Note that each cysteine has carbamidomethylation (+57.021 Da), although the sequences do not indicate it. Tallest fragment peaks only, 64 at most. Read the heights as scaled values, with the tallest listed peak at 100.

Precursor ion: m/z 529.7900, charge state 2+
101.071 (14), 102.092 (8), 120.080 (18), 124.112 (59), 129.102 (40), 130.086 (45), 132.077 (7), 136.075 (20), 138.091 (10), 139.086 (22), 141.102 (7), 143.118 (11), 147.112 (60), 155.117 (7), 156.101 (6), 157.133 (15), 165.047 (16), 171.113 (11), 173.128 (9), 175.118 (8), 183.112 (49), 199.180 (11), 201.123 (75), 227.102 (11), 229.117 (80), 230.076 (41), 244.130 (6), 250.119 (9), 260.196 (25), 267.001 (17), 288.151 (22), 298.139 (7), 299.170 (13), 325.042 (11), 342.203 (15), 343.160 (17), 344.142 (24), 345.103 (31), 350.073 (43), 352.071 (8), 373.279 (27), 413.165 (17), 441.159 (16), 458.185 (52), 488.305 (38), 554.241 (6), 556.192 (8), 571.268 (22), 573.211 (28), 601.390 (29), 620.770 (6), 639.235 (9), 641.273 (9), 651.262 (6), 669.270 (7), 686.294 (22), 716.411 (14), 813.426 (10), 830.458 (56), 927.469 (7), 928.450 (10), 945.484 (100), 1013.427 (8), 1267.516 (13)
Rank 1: IDNDIDLIK [99%]
Modifications: none
Molecular formula: C46H79N11O17
Error: -0.1 ppm
Bonds covered: 8 of 8
Measured neutral mass: 1057.565 Da
Order not fixed by the main ion series: none
Peak annotations: 129.102 y1-H2O, 130.086 y1-NH3, 147.112 y1, 201.123 a2, 229.117 b2, 230.076 internal-DN, 260.196 y2, 342.203 internal-IDL, 343.160 b3, 344.142 internal-DID, 345.103 internal-DND, 373.279 y3, 441.159 b4-NH3, 458.185 b4, 488.305 y4, 554.241 b5-NH3, 571.268 b5, 601.390 y5, 669.270 b6-NH3, 686.294 b6, 716.411 y6, 813.426 y7-NH3, 830.458 y7, 927.469 y8-H2O, 928.450 y8-NH3, 945.484 y8

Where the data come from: The sample material stems from Saccharomycopsis capsularis. Sample conditions: strain: CBS 5064; material: cells; treatment: sporulation conditions; medium: YM agar; time: 24 days at 25 °C. The protease here was trypsin. Data were collected on Q Exactive. Fragments with a clear isotope pattern were recalculated as singly charged ions.